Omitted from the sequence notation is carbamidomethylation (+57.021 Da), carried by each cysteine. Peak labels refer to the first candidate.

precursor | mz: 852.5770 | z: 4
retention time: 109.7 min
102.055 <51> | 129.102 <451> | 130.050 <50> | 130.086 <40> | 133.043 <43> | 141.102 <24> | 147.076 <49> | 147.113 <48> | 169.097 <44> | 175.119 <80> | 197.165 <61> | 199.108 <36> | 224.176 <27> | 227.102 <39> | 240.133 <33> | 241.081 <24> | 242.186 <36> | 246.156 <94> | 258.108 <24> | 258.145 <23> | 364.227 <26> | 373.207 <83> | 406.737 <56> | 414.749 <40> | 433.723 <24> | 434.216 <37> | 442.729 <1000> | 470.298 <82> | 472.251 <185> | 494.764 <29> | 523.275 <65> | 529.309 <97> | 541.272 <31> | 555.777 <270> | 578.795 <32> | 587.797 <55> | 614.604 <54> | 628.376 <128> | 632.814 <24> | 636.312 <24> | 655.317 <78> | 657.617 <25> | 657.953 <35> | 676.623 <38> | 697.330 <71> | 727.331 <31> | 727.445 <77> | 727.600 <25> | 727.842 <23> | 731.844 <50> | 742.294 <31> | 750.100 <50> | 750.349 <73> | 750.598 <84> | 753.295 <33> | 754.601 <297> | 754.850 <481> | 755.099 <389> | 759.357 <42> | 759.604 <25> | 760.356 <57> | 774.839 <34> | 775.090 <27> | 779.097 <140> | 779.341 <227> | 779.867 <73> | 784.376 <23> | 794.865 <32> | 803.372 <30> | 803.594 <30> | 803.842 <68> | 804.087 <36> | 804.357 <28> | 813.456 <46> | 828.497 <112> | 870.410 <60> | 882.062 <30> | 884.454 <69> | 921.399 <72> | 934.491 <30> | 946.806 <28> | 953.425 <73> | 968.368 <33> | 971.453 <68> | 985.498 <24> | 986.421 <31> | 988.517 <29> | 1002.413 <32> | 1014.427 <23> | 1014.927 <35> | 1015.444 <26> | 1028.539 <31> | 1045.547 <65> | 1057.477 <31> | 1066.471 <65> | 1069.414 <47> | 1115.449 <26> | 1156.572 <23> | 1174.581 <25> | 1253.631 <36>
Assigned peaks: {"E immonium": 102.06, "y1-H2O": 129.10, "y1-NH3": 130.09, "C(cam) immonium": 133.04, "y1": 147.11, "y2-H2O": 258.15, "y6^2": 364.23, "y3": 373.21, "y7^2": 414.75, "b7-H2O^2": 433.72, "b7-NH3^2": 434.22, "b7^2": 442.73, "y8^2": 494.76, "y9^2": 523.28, "y4": 529.31, "b9^2": 555.78, "y10-H2O^2": 578.80, "y10^2": 587.80, "y5": 628.38, "b11^2": 632.81, "y11-H2O^2": 636.31, "b12^2": 697.33, "y6": 727.45, "b13-H3PO4^2": 731.84, "b14-H3PO4^2": 760.36, "y7": 828.50, "b7": 884.45, "y8": 988.52, "y9": 1045.55, "y10-H2O": 1156.57, "y10": 1174.58}
Matches:
* RKRPACDPEPGES[+79.9663]GS[+79.9663]S[+79.9663]S[+79.9663]DEGCTVVRPEK	0.98
Molecular formula: C123H207N41O60P4S2; Error: -0.3 ppm; Cleavages seen: 13 of 27; Measured neutral mass: 3406.279 Da

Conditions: Sampled organism(s): Homo sapiens. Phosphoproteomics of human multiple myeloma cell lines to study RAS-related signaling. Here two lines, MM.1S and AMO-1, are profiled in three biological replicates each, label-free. The sample: health: multiple myeloma; strain: AMO-1; extract: phosphopeptide enrichment (Fe3+-IMAC). Enzyme used for proteolysis: trypsin. Instrument: Q Exactive Plus; fragmentation: HCD.